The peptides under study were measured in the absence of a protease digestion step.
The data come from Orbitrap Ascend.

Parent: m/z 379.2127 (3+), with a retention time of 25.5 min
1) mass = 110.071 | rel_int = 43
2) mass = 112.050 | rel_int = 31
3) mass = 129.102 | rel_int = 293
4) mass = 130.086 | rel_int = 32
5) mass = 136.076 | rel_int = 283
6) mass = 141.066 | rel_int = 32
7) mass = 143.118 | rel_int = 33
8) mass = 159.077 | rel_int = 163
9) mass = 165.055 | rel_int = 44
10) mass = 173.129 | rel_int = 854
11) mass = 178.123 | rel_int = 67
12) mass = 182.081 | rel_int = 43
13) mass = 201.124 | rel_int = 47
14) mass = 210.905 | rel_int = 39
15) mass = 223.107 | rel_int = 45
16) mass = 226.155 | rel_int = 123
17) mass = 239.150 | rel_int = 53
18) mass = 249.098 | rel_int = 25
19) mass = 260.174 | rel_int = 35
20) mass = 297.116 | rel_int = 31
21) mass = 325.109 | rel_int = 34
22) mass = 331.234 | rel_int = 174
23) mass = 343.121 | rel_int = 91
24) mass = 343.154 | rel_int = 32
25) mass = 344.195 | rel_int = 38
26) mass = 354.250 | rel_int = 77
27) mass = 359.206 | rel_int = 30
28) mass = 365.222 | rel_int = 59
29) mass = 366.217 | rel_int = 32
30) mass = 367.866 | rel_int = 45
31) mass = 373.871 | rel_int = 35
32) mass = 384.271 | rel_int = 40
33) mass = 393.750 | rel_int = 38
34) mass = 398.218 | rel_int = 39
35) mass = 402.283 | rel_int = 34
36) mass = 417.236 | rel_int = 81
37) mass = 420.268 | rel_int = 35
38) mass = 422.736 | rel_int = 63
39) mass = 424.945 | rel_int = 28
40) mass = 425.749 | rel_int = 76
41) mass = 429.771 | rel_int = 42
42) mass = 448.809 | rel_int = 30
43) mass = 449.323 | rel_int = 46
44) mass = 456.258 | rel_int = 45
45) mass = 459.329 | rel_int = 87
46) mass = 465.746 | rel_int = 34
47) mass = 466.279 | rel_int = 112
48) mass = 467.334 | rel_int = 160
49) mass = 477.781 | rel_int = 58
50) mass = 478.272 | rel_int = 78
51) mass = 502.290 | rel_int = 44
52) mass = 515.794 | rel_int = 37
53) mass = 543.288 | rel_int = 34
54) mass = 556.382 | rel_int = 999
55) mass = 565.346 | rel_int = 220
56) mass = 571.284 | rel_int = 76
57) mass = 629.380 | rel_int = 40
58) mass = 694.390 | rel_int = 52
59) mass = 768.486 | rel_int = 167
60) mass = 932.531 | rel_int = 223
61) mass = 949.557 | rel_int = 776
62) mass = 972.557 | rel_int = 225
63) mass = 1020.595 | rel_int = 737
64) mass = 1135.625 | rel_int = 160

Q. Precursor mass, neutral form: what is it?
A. The m/z less the proton mass (1.00728), all multiplied by 3, is 1134.616 Da.

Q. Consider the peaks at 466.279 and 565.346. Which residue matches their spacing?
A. gap=99.067; residue=valine (V); residue mass=99.068

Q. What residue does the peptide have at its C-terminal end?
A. Tyrosine, symbol Y.

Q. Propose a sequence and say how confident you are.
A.
- DAVREVRKY, probability 99%

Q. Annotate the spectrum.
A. immonium Y = 136.076, a2 = 159.077, y1 = 182.081, int. VRK = 384.271, y6-17^2 = 417.236, y6^2 = 425.749, int. AVRE = 456.258, y3 = 466.279, b8^2 = 477.781, y8-17^2 = 502.290, a5 = 543.288, y4 = 565.346, b5 = 571.284, y5 = 694.390, y7-17 = 932.531, y7 = 949.557, y8 = 1020.595, prec = 1135.625

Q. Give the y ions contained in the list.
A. y1, y3, y4, y5, y6, y7 and y8.

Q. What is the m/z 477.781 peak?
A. The peak at m/z 477.781 is b8^2: the first 8 residues (DAVREVRK), charge 2+.

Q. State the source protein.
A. B-cell receptor-associated protein 29 (BCAP29, Q9UHQ4), residues 65 to 73.